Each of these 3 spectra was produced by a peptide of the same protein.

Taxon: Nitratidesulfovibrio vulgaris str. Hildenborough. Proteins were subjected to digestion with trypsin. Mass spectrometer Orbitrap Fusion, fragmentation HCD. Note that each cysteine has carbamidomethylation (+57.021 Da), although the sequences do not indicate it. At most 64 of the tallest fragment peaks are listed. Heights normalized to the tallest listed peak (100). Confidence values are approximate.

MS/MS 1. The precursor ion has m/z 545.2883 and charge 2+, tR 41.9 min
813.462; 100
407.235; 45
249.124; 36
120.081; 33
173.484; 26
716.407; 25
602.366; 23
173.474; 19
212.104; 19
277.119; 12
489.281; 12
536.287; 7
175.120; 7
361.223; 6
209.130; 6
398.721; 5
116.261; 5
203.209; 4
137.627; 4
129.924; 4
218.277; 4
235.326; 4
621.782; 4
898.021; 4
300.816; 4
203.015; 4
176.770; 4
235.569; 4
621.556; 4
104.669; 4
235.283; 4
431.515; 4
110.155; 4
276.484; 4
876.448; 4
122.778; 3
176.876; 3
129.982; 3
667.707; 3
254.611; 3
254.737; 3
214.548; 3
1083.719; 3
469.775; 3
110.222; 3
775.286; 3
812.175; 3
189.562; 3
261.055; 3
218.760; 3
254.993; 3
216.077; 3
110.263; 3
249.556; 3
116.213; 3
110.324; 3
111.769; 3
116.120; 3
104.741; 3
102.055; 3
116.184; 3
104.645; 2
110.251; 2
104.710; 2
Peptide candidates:
#1 FEPNLQSVR, probability 0.99
Peak labels:
813.462; 100 "y7"
407.235; 45 "y7^2"
249.124; 36 "a2"
120.081; 33 "imm F"
173.484; 26 "?"
716.407; 25 "y6"
602.366; 23 "y5"
173.474; 19 "?"
212.104; 19 "internal PN"
277.119; 12 "b2"
489.281; 12 "y4"
536.287; 7 "precursor-18^2"
175.120; 7 "y1"
361.223; 6 "y3"
209.130; 6 "?"
398.721; 5 "y7-17^2"
116.261; 5 "?"
203.209; 4 "?"
137.627; 4 "?"
129.924; 4 "?"
218.277; 4 "?"
235.326; 4 "?"
621.782; 4 "?"
898.021; 4 "?"
300.816; 4 "?"
203.015; 4 "?"
176.770; 4 "?"
235.569; 4 "?"
621.556; 4 "?"
104.669; 4 "?"
235.283; 4 "?"
431.515; 4 "?"
110.155; 4 "?"
276.484; 4 "?"
876.448; 4 "?"
122.778; 3 "?"
176.876; 3 "?"
129.982; 3 "?"
667.707; 3 "?"
254.611; 3 "?"
254.737; 3 "?"
214.548; 3 "?"
1083.719; 3 "?"
469.775; 3 "?"
110.222; 3 "?"
775.286; 3 "?"
812.175; 3 "?"
189.562; 3 "?"
261.055; 3 "?"
218.760; 3 "?"
254.993; 3 "?"
216.077; 3 "?"
110.263; 3 "?"
249.556; 3 "?"
116.213; 3 "?"
110.324; 3 "?"
111.769; 3 "?"
116.120; 3 "?"
104.741; 3 "?"
102.055; 3 "imm E"
116.184; 3 "?"
104.645; 2 "?"
110.251; 2 "?"
104.710; 2 "?"

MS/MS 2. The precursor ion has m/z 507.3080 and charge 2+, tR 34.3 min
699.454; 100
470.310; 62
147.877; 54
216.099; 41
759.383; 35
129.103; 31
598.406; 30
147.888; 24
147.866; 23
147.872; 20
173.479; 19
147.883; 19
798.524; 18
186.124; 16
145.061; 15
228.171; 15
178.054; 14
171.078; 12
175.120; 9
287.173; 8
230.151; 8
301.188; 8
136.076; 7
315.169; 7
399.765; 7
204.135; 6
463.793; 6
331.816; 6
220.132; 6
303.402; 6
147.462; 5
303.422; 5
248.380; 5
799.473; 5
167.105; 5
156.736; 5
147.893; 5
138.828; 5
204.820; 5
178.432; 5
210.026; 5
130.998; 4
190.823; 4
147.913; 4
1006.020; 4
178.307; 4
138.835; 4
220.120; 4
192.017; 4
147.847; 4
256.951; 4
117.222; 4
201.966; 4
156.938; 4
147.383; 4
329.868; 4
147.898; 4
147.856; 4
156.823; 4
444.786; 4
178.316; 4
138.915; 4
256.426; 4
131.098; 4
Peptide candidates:
#1 SGAVTKPVVR, probability 0.99
Peak labels:
699.454; 100 "y6"
470.310; 62 "y4"
147.877; 54 "?"
216.099; 41 "b3"
759.383; 35 "?"
129.103; 31 "?"
598.406; 30 "y5"
147.888; 24 "?"
147.866; 23 "?"
147.872; 20 "?"
173.479; 19 "?"
147.883; 19 "?"
798.524; 18 "y7"
186.124; 16 "?"
145.061; 15 "b2"
228.171; 15 "?"
178.054; 14 "?"
171.078; 12 "?"
175.120; 9 "y1"
287.173; 8 "a4"
230.151; 8 "?"
301.188; 8 "?"
136.076; 7 "?"
315.169; 7 "b4"
399.765; 7 "y7^2"
204.135; 6 "?"
463.793; 6 "y9^2"
331.816; 6 "?"
220.132; 6 "?"
303.402; 6 "?"
147.462; 5 "?"
303.422; 5 "?"
248.380; 5 "?"
799.473; 5 "?"
167.105; 5 "?"
156.736; 5 "?"
147.893; 5 "?"
138.828; 5 "?"
204.820; 5 "?"
178.432; 5 "?"
210.026; 5 "?"
130.998; 4 "?"
190.823; 4 "?"
147.913; 4 "?"
1006.020; 4 "?"
178.307; 4 "?"
138.835; 4 "?"
220.120; 4 "?"
192.017; 4 "?"
147.847; 4 "?"
256.951; 4 "?"
117.222; 4 "?"
201.966; 4 "?"
156.938; 4 "?"
147.383; 4 "?"
329.868; 4 "?"
147.898; 4 "?"
147.856; 4 "?"
156.823; 4 "?"
444.786; 4 "?"
178.316; 4 "?"
138.915; 4 "?"
256.426; 4 "?"
131.098; 4 "?"

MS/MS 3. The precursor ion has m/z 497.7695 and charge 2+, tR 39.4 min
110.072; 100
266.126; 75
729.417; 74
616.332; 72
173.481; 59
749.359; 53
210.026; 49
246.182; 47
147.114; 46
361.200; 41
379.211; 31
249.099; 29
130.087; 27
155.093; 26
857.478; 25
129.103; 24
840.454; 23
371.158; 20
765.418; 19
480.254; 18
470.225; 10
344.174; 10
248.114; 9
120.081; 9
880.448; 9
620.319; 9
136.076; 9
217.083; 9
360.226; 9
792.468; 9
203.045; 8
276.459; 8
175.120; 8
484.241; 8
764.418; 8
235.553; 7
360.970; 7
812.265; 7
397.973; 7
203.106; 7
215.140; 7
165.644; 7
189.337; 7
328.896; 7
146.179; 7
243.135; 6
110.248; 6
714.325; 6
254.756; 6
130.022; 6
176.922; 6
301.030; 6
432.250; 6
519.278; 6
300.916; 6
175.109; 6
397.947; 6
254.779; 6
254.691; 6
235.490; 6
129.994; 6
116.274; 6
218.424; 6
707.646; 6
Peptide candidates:
#1 HQLPSGEVK, probability 0.99
Peak labels:
110.072; 100 "imm H"
266.126; 75 "b2"
729.417; 74 "y7"
616.332; 72 "y6"
173.481; 59 "?"
749.359; 53 "b7"
210.026; 49 "?"
246.182; 47 "y2"
147.114; 46 "y1"
361.200; 41 "b3-18"
379.211; 31 "b3"
249.099; 29 "b2-17"
130.087; 27 "y1-17"
155.093; 26 "?"
857.478; 25 "y8"
129.103; 24 "y1-18"
840.454; 23 "y8-17"
371.158; 20 "internal PSGE"
765.418; 19 "?"
480.254; 18 "?"
470.225; 10 "internal PSGEV"
344.174; 10 "?"
248.114; 9 "b2-18"
120.081; 9 "?"
880.448; 9 "?"
620.319; 9 "b6"
136.076; 9 "?"
217.083; 9 "?"
360.226; 9 "?"
792.468; 9 "?"
203.045; 8 "?"
276.459; 8 "?"
175.120; 8 "?"
484.241; 8 "?"
764.418; 8 "?"
235.553; 7 "?"
360.970; 7 "?"
812.265; 7 "?"
397.973; 7 "?"
203.106; 7 "?"
215.140; 7 "?"
165.644; 7 "?"
189.337; 7 "?"
328.896; 7 "?"
146.179; 7 "?"
243.135; 6 "?"
110.248; 6 "?"
714.325; 6 "?"
254.756; 6 "?"
130.022; 6 "?"
176.922; 6 "?"
301.030; 6 "?"
432.250; 6 "y4"
519.278; 6 "y5"
300.916; 6 "?"
175.109; 6 "?"
397.947; 6 "?"
254.779; 6 "?"
254.691; 6 "?"
235.490; 6 "?"
129.994; 6 "?"
116.274; 6 "?"
218.424; 6 "?"
707.646; 6 "?"

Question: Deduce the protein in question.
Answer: Large ribosomal subunit protein bL28 (rpmB, Q72CS2).

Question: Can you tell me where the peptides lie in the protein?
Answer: FEPNLQSVR (29-37), HQLPSGEVK (38-46), SGAVTKPVVR (57-66).

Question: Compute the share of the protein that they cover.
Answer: They cover 41% of the protein, 28 of its 69 residues.